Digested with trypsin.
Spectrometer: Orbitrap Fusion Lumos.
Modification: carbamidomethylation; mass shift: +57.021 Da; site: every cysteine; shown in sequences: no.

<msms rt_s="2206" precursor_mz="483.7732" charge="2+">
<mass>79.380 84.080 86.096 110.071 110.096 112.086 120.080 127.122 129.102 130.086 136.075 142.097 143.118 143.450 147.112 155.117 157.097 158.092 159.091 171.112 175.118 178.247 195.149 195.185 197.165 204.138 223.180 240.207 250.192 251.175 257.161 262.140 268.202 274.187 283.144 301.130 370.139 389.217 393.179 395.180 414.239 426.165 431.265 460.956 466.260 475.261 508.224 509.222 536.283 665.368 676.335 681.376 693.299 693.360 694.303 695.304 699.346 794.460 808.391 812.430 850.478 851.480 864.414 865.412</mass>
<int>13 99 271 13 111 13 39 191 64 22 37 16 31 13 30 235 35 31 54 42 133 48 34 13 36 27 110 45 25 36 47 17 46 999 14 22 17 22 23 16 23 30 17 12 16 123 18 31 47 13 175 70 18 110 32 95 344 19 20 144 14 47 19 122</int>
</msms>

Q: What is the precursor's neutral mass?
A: Applying (m/z − 1.00728) × 2 yields 965.532 Da.

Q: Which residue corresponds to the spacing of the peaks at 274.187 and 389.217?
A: Here the gap is 115.030, a match for aspartate (D) with its residue mass of 115.027.

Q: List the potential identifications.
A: [+26.0157]-KIYFDVR, probability 90%

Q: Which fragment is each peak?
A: [(274.187, "y2+"), (699.346, "y5+"), (86.096, "immonium L/I"), (155.117, "b1+"), (127.122, "a1+"), (676.335, "b5-NH3+"), (812.430, "y6+"), (175.118, "y1+"), (475.261, "prec-NH3++"), (693.360, "b5+"), (84.080, "immonium K-NH3"), (257.161, "y2-NH3+"), (536.283, "y4+"), (268.202, "b2+"), (240.207, "a2+"), (120.080, "immonium F"), (136.075, "immonium Y"), (251.175, "b2-NH3+"), (158.092, "y1-NH3+"), (426.165, "internal YFD"), (250.192, "b2-H2O+"), (414.239, "b3-NH3+"), (389.217, "y3+"), (431.265, "b3+"), (112.086, "immonium R-NH3"), (665.368, "a5+")]

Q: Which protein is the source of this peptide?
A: Mechanosensitive ion channel protein (CTI18_00540, A0A2G8I924), residues 271 to 277; the same sequence is also encoded elsewhere (other genes: 12).

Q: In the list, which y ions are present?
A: y1, y2, y3, y4, y5 and y6.

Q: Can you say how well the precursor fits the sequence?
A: By calculation the m/z is 483.7740, which means an error of -1.7 ppm.

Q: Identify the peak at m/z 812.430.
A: m/z 812.430 represents y6+, namely the last 6 residues (IYFDVR), charge 1+.